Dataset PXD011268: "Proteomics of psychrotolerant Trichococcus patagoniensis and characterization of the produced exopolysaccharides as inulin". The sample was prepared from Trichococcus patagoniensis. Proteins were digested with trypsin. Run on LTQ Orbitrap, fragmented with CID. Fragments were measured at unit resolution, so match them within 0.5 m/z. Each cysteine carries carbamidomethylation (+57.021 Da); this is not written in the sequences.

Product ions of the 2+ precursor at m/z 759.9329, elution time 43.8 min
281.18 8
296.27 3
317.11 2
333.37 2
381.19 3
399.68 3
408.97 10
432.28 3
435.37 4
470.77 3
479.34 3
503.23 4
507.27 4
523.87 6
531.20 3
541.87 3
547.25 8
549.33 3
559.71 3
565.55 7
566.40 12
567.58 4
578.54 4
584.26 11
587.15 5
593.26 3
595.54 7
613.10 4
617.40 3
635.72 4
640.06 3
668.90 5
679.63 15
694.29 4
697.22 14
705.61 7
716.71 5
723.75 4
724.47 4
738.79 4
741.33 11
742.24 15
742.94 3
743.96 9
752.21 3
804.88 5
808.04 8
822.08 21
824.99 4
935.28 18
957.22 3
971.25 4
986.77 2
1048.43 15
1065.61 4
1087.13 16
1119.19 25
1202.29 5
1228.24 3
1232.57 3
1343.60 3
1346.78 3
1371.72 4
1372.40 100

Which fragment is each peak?
822.08 = y7 | 935.28 = y8 +I | 1048.43 = y9 +L | 1119.19 = y10 +A | 1232.57 = y11 +I | 584.26 = b6 | 697.22 = b7 +I | 1087.13 = b10 +QYV | 1202.29 = b11 +D | 1372.40 = b13 +GI | 808.04 = b8-NH3 | 971.25 = b9-NH3

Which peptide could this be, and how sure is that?
TANIALIQYVDGIK - firm, 99%